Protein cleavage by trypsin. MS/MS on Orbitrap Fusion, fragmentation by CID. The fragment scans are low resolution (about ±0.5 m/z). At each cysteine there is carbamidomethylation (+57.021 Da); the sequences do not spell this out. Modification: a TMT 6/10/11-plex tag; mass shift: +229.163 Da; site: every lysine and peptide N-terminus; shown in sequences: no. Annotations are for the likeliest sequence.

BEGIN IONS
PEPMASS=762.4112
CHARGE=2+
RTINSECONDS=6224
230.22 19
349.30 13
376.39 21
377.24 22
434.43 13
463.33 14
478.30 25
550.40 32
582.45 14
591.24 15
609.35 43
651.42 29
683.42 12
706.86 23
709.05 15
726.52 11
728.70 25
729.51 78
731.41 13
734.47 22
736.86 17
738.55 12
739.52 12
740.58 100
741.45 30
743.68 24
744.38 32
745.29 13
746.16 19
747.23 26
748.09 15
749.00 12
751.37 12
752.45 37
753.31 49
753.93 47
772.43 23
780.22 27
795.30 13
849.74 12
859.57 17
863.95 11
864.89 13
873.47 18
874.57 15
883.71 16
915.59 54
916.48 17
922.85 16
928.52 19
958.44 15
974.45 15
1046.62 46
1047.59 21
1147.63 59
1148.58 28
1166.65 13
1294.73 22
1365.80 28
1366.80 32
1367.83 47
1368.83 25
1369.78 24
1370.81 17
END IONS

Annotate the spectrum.
376.39 -> y1 | 463.33 -> y2 | 550.40 -> y3 | 651.42 -> y4 | 752.45 -> y5 | 915.59 -> y6 | 1046.62 -> y7 | 1147.63 -> y8 | 377.24 -> b1 | 478.30 -> b2 | 609.35 -> b3 | 772.43 -> b4 | 873.47 -> b5 | 974.45 -> b6 | 734.47 -> y5-H2O | 349.30 -> a1 | 753.31 -> precursor-H2O^2+ | 916.48 -> y6 13C | 1047.59 -> y7 13C

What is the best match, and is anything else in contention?
FTMYTTSSK - very strong

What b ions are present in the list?
b1, b2, b3, b4, b5 and b6.